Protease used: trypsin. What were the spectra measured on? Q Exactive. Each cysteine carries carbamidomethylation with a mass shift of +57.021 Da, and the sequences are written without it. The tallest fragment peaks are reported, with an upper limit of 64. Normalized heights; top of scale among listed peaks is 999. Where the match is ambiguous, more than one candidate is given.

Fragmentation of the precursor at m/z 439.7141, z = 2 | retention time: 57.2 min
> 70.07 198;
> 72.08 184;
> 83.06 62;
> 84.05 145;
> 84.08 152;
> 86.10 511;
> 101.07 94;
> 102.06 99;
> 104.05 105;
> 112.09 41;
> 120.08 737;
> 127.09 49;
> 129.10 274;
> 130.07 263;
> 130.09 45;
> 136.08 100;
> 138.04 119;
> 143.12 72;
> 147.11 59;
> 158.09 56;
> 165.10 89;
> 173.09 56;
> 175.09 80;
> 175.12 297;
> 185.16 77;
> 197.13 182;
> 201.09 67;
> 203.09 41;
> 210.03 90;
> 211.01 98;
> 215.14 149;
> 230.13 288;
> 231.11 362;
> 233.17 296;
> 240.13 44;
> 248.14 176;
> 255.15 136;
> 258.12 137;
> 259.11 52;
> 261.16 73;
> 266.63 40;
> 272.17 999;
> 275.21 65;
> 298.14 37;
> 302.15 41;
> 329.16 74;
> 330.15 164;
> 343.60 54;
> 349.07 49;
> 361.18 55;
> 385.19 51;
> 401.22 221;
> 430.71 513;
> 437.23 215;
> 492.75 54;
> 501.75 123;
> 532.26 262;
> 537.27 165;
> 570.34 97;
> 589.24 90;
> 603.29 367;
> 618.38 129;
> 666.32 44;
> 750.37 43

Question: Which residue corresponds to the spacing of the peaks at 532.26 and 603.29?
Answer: A residue mass of 71.04, that of alanine (A), matches the observed gap of 71.03.

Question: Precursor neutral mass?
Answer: 877.414 Da, from (m/z − 1.00728) × 2.

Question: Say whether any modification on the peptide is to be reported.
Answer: No, there is none to report.

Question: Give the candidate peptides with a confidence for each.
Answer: QFAMEPR
Confidence in the match: firm, 99%

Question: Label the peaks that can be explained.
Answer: 70.07 [imm P], 84.05 [imm E-H2O], 101.07 [a1], 102.06 [imm E], 104.05 [imm M], 112.09 [imm R-NH3], 120.08 [imm F], 158.09 [y1-NH3], 175.09 [int(AM-CO)], 175.12 [y1], 203.09 [int(AM)], 248.14 [a2], 255.15 [y2-NH3], 258.12 [b2-H2O], 259.11 [b2-NH3], 266.63 [y4^2], 272.17 [y2], 302.15 [y5^2], 329.16 [b3-H2O], 330.15 [b3-NH3], 401.22 [y3], 430.71 [p-H2O^2], 532.26 [y4], 589.24 [b5-H2O], 603.29 [y5], 750.37 [y6]

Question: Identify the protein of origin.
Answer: Kynureninase (kynU, Q9I235), residues 262 to 268.

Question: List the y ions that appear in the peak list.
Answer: y1, y2, y3, y4, y5 and y6.